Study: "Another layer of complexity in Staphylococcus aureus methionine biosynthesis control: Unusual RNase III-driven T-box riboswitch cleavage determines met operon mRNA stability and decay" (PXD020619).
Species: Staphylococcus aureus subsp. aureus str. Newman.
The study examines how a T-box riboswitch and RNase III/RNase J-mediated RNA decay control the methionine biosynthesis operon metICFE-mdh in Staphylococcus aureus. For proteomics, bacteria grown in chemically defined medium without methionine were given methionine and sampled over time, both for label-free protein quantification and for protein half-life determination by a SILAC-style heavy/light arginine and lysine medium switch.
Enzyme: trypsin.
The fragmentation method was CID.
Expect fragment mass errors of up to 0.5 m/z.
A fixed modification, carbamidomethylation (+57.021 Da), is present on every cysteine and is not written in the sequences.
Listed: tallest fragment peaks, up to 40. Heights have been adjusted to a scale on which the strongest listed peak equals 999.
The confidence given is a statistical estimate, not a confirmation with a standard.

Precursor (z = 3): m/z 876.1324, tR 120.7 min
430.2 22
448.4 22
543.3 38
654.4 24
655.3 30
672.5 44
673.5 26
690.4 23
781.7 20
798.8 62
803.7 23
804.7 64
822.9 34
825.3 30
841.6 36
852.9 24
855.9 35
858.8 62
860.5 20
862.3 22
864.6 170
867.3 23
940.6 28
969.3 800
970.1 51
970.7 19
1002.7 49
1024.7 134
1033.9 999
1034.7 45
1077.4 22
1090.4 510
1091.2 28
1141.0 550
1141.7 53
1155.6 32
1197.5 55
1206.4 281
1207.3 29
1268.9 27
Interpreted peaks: 448.4 b4; 690.4 b6; 803.7 y7; 855.9 y15^2+; 940.6 y8; 969.3 y17^2+; 1024.7 y18-H2O^2+; 1033.9 y18^2+; 1090.4 y19^2+; 1141.0 y20^2+; 1155.6 y10; 1206.4 y21^2+; 1268.9 y11
Rank 1: TNMTIEPETVEILSQHPYIVALK
Match confidence: confident
Alternative assignments: none
Modifications: none | Bond coverage: 10 of 22 | Protein: 4-hydroxy-tetrahydrodipicolinate synthase (dapA, A6QGU6) | Location: 141-163 | Species: Staphylococcus aureus | Order not shown by the fragments: T1-N2, P7-E8, T9-I12, S14-Q15, P17-K23